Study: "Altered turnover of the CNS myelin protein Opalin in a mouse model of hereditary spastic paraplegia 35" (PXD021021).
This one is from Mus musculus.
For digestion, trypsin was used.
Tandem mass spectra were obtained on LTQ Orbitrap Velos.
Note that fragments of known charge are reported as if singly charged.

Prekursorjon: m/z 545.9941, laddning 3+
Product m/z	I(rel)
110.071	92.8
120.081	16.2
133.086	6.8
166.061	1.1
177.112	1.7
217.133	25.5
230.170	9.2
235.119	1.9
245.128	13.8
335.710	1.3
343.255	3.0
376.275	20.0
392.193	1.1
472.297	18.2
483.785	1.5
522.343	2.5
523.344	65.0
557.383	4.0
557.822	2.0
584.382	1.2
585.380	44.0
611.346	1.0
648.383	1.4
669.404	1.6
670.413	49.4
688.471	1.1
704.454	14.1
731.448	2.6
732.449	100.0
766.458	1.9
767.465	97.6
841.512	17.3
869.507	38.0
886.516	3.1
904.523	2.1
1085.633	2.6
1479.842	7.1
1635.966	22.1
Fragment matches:
376.275	y(1) +K[+229.1629]
523.344	y(2) +F
670.413	y(3) +F
335.710	y(3)(2+)
767.465	y(4) +P
904.523	y(5) +H
343.255	b(1) +[+229.1629]-L
472.297	b(2) +E
585.380	b(3) +L
732.449	b(4) +F
869.507	b(5) +H
483.785	b(6)(2+) +P
557.383	a(3)
704.454	a(4)
841.512	a(5)
1635.966	prec
217.133	internal-PF-CO
235.119	internal-HP
245.128	internal-PF
392.193	internal-PFF
110.071	H immonium
120.081	F immonium
230.170	cleaved tag
Candidate: [+229.1629]-LELFHPFFK[+229.1629], firm, 99%
Formula: C77[13C]8H124N14[15N]2O16
Calculated mass: 1634.9590 Da
Share of listed intensity explained: 95%
Bond coverage: 8 of 8
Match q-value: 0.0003
From protein: Rho GTPase-activating protein 35 (Arhgap35, Q91YM2)
Taxon: Mus musculus
Observed mass: 1634.960 Da
Residues the ladder does not order: none